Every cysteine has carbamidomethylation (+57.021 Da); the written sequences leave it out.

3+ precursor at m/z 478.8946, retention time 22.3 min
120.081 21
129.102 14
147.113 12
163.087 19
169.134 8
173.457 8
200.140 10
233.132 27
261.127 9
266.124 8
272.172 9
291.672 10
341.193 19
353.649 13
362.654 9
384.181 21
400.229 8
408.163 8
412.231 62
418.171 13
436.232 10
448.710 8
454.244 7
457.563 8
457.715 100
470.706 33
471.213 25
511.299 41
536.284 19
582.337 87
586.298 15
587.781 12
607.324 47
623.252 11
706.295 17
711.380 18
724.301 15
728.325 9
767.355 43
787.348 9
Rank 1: M[+15.9949]IM[+15.9949]TNTEAVAGHK - very high
PTMs: oxidation on M1 and oxidation on M3
Theoretical neutral mass: 1433.6643 Da
Error: -1.6 ppm
Intensity explained: 45%
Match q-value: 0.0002
From protein: UPF0145 protein cbdbA1711 (cbdbA1711, Q3ZW73)
Residues: 1-13
Observed mass: 1433.662 Da
Order not shown by the fragments: M1-I2, T4-N5, G11-H12
What each peak is:
  147.113 y1
  341.193 y3
  412.231 y4
  511.299 y5
  582.337 y6
  291.672 y6++
  711.380 y7
  587.781 y11++
  261.127 b2
  408.163 b3
  623.252 b5
  724.301 b6
  129.102 y1-H2O
  706.295 b6-H2O
  233.132 a2
  457.563 precursor-CH4SO+++
  266.124 int AGH

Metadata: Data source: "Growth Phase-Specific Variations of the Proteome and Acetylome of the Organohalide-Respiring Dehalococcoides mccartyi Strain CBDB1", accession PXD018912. Organism: Dehalococcoides mccartyi CBDB1. The sample: strain: CBDB1; material: cells; medium: carbonate-buffered synthetic medium with acetate, hydrogen and 1,2,3-trichlorobenzene. Proteolysis: trypsin.